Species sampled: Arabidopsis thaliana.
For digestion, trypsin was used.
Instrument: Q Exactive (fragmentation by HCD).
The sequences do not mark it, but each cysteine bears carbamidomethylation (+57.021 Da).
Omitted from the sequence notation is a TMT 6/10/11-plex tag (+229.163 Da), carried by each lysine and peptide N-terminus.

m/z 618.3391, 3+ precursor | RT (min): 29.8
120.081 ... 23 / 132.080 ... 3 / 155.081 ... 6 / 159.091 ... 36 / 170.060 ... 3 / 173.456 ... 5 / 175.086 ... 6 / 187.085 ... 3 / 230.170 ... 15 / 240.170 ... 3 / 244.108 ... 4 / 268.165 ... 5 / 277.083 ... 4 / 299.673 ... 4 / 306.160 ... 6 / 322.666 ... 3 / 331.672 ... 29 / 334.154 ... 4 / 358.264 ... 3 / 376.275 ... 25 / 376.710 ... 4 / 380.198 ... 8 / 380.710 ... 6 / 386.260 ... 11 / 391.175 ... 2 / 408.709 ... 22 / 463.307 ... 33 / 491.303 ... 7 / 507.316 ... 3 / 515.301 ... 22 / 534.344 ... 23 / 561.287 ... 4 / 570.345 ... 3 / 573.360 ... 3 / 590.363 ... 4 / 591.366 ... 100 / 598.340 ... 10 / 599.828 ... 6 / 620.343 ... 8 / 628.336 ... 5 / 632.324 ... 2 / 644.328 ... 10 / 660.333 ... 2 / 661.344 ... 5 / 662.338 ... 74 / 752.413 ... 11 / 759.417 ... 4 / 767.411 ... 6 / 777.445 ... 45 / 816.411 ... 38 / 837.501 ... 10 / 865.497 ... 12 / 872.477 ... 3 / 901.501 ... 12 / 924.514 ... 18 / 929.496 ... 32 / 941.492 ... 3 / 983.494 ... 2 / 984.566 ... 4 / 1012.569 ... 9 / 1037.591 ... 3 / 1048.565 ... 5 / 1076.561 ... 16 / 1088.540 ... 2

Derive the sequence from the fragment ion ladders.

From precursor m/z 618.3391 and charge 3+, the neutral mass comes to 1851.995 Da.

The y series goes from the C-terminus, and its starting value is water plus a proton (19.018):
y1 376.275: +357.257 = K(+229.16)
y2 463.307: +87.032 = S
y3 534.344: +71.037 = A
y4 591.366: +57.022 = G
y5 777.445: +186.079 = W
y6 924.514: +147.069 = F
y7 1037.591: +113.077 = L/I
Difference between MH+ and the last y ion: 815.41 = residues not identified by this step

The b ladder begins at 1.007 (a proton) and is read from the N-terminus:
b? 386.260: +385.253 = possibly R, or G + V, after taking off the terminal +229.16
b? 515.301: +129.041 = E
b? 662.338: +147.037 = M(+15.99)
b? 816.411: +154.073 = possibly G + P
b? 929.496: +113.085 = L/I
b? 1076.561: +147.065 = F

Partial sequence: {385.253}EM(ox){154.073}LFWGASK. I and L are not distinguished.

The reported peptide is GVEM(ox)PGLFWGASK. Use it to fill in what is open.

385.253: (tmt)-GV, 385.253 by calculation
154.073: PG, 154.074 by calculation
Whole peptide: calculated 1851.996 Da, measured 1851.995.

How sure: 99%
Peak labels:
376.275: y1
463.307: y2
534.344: y3
591.366: y4
777.445: y5
924.514: y6
1037.591: y7
386.260: b2
515.301: b3
662.338: b4
816.411: b6
929.496: b7
1076.561: b8
573.360: y4-H2O
380.710: y5-NH3++
661.344: y10-NH3++
598.340: b4-CH4SO
644.328: b4-H2O
752.413: b6-CH4SO
865.497: b7-CH4SO
1012.569: b8-CH4SO
358.264: a2
901.501: a7
1048.565: a8
155.081: internal-PG
244.108: internal-WG
268.165: internal-PGL
277.083: internal-EM(ox)
306.160: internal-FW-CO
334.154: internal-FW
391.175: internal-FWG
120.081: imm(F)
159.091: imm(W)
230.170: whole tag